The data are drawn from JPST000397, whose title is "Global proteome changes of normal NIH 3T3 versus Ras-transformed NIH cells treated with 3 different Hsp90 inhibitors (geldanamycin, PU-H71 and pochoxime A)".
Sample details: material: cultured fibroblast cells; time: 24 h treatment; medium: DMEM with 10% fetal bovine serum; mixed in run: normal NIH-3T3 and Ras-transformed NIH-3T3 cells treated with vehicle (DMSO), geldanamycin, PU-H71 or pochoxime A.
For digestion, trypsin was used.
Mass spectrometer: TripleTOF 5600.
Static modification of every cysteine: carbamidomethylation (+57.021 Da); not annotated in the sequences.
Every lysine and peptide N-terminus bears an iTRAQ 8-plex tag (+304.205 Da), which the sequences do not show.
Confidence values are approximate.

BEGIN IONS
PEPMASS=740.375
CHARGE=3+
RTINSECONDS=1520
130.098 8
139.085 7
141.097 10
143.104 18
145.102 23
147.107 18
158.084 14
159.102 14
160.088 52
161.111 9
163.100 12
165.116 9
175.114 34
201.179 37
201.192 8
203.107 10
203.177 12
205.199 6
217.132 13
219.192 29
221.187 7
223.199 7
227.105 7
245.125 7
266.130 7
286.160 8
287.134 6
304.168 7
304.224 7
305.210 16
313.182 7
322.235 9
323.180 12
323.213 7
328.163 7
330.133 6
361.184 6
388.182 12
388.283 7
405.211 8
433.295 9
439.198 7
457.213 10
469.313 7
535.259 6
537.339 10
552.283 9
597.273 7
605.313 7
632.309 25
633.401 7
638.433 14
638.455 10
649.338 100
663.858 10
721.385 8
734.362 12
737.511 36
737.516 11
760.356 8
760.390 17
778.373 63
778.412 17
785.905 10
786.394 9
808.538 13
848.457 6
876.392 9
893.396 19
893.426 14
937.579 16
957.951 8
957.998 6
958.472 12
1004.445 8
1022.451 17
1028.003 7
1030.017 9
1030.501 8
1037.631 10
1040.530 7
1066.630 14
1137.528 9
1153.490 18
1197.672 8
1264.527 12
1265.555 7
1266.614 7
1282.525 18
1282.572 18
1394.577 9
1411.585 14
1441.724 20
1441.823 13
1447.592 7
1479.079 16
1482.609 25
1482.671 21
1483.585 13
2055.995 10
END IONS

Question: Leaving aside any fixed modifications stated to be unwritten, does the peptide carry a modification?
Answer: Modifications to report: none.

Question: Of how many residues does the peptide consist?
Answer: 13 residues.

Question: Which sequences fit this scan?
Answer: {"KAEEMEDEPFTER": "99%"}

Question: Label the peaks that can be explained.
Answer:
y3²⁺: 203.107
y2-NH3: 287.134
intact tag: 305.210
y3-NH3: 388.182
y3: 405.211
y4-NH3: 535.259
y4: 552.283
y5-NH3: 632.309
y5: 649.338
b6²⁺: 663.858
b7²⁺: 721.385
parent-H2O³⁺: 734.362
b1: 737.511
y6-H2O: 760.356
y6: 778.373
b8²⁺: 785.905
b2: 808.538
y7: 893.396
b3: 937.579
b11²⁺: 958.472
y8-H2O: 1004.445
y8: 1022.451
b4: 1066.630
y9: 1153.490
b5: 1197.672
y10-H2O: 1264.527
y10: 1282.525
y11: 1411.585
b7: 1441.724
y12: 1482.609